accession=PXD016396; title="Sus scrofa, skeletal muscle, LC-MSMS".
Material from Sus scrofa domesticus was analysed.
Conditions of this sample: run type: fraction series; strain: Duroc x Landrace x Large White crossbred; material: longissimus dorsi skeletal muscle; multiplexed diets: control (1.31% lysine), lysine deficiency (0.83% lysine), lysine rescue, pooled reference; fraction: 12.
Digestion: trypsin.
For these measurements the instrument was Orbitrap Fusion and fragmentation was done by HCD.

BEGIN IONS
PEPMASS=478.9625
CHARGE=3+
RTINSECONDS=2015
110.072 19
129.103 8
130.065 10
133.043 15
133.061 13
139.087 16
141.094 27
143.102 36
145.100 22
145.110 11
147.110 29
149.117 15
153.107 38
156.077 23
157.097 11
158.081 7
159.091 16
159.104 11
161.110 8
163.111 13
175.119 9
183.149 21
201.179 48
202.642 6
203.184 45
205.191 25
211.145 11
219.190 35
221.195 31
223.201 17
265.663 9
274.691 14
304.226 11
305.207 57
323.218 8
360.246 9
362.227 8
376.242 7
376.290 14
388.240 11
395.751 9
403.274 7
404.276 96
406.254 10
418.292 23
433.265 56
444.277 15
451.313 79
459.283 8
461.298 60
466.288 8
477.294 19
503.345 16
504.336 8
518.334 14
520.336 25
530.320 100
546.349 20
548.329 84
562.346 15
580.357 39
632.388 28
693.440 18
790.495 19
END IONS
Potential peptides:
  [+304.2054]-VGSPPLEK[+304.2054]	near certain
Theoretical neutral mass: 1433.8703 Da | Mass error: -3.2 ppm | Explained intensity: 38% | Bonds covered: 7 of 7 | Neutral mass: 1433.866 Da
Ions assigned: {"a1": 376.290, "y4(2+)": 395.751, "b1": 404.276, "y5(2+)": 444.277, "y1": 451.313, "b2": 461.298, "a3": 520.336, "b3-H2O": 530.320, "b3": 548.329, "y2-H2O": 562.346, "y2": 580.357, "y3": 693.440, "y4": 790.495}